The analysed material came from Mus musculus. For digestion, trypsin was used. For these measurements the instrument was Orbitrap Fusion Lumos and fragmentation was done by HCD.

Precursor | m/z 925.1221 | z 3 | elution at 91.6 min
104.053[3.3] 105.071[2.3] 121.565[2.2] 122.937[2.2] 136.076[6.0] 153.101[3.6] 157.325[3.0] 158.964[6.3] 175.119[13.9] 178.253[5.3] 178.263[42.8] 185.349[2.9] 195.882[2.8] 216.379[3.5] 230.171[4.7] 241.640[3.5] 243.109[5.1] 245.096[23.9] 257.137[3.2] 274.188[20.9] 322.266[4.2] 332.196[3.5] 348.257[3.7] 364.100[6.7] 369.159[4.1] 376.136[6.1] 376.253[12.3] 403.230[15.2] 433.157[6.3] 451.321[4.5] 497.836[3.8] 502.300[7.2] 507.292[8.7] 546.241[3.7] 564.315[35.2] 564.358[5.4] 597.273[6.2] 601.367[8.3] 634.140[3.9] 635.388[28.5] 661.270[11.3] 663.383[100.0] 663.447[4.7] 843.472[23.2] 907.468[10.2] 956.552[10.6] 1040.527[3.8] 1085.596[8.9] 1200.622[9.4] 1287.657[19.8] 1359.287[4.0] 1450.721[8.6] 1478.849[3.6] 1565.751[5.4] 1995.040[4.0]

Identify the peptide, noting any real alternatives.
[TMTpro]-AMGVPM[Oxidation]MGLDYSDEINQVVEVR 95%

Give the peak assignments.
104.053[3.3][immonium M] 105.071[2.3][?] 121.565[2.2][?] 122.937[2.2][?] 136.076[6.0][immonium Y] 153.101[3.6][?] 157.325[3.0][?] 158.964[6.3][?] 175.119[13.9][y1] 178.253[5.3][?] 178.263[42.8][?] 185.349[2.9][?] 195.882[2.8][?] 216.379[3.5][?] 230.171[4.7][?] 241.640[3.5][?] 243.109[5.1][internal NQ] 245.096[23.9][internal PM[Oxidation]] 257.137[3.2][?] 274.188[20.9][y2] 322.266[4.2][?] 332.196[3.5][?] 348.257[3.7][a1] 364.100[6.7][?] 369.159[4.1][?] 376.136[6.1][internal PM[Oxidation]M] 376.253[12.3][b1] 403.230[15.2][y3] 433.157[6.3][internal PM[Oxidation]MG] 451.321[4.5][?] 497.836[3.8][?] 502.300[7.2][y4] 507.292[8.7][b2] 546.241[3.7][internal PM[Oxidation]MGL] 564.315[35.2][b3] 564.358[5.4][?] 597.273[6.2][?] 601.367[8.3][y5] 634.140[3.9][?] 635.388[28.5][a4] 661.270[11.3][internal PM[Oxidation]MGLD] 663.383[100.0][b4] 663.447[4.7][?] 843.472[23.2][y7] 907.468[10.2][b6] 956.552[10.6][y8] 1040.527[3.8][?] 1085.596[8.9][y9] 1200.622[9.4][y10] 1287.657[19.8][y11] 1359.287[4.0][?] 1450.721[8.6][y12] 1478.849[3.6][?] 1565.751[5.4][y13] 1995.040[4.0][?]